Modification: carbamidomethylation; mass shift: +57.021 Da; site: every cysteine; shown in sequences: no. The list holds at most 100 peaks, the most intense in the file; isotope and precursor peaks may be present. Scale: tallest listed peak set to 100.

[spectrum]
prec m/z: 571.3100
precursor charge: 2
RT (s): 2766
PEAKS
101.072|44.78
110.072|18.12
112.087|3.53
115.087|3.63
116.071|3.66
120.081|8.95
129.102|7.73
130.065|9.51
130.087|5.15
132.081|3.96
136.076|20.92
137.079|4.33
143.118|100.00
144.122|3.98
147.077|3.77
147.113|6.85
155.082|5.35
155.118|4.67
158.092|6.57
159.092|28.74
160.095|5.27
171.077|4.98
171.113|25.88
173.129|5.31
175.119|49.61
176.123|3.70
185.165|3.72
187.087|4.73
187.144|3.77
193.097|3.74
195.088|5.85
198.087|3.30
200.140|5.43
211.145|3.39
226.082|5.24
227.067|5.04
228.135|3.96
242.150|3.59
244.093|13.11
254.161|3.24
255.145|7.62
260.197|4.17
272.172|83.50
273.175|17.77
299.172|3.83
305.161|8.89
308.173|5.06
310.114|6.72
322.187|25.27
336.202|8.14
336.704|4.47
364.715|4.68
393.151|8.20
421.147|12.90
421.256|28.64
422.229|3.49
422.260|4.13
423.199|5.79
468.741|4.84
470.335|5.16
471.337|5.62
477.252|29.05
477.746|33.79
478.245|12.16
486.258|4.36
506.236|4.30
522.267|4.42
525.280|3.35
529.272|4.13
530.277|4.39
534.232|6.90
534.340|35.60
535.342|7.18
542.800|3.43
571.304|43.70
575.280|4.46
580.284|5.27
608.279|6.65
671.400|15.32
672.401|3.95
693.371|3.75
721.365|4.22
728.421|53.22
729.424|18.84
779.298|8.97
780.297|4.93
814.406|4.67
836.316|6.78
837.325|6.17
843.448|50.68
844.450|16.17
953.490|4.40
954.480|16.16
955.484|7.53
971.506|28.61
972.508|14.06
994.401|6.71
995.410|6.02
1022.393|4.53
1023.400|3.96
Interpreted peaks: 175.119: y1+ +R, 322.187: y2+ +F, 421.256: y3+ +V, 534.340: y4+ +L, 671.400: y5+ +H, 336.202: y5++, 728.421: y6+ +G, 364.715: y6++, 843.448: y7+ +D, 422.229: y7++, 971.506: y8+ +Q, 486.258: y8++, 542.800: y9++ +L, 171.113: b2+ +GL, 299.172: b3+ +Q, 608.279: b6+ +DGH, 721.365: b7+ +L, 158.092: y1-NH3+, 305.161: y2-NH3+, 953.490: y8-H2O+, 954.480: y8-NH3+, 477.252: y8-H2O++, 477.746: y8-NH3++, 143.118: a2+, 580.284: a6+, 693.371: a7+, 195.088: int(GH), 242.150: int(LQ), 244.093: int(QD), 308.173: int(GHL), 310.114: int(DGH), 423.199: int(DGHL), 101.072: Imm-Q, 110.072: Imm-H, 112.087: Imm-R-NH3, 120.081: Imm-F, 144.122: a2+ isotope, 176.123: y1+ isotope, 336.704: y5++ isotope, 422.260: y3+ isotope, 478.245: y8-NH3++ isotope, 535.342: y4+ isotope, 672.401: y5+ isotope, 729.424: y6+ isotope, 844.450: y7+ isotope, 955.484: y8-NH3+ isotope, 972.508: y8+ isotope
Matches: {"GLQDGHLVFR": 0.99}
PTMs: none
Explained intensity: 63%
Bond coverage: 9 of 9
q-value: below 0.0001
Stretches of unproven order: none

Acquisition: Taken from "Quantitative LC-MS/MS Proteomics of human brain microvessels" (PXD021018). The specimen is from Homo sapiens. Sample details: material: brain microvessels; extract: tryptic peptides (FASP). Digestion was done with trypsin. The fragmentation method was HCD, and the measurements were made on Q Exactive HF.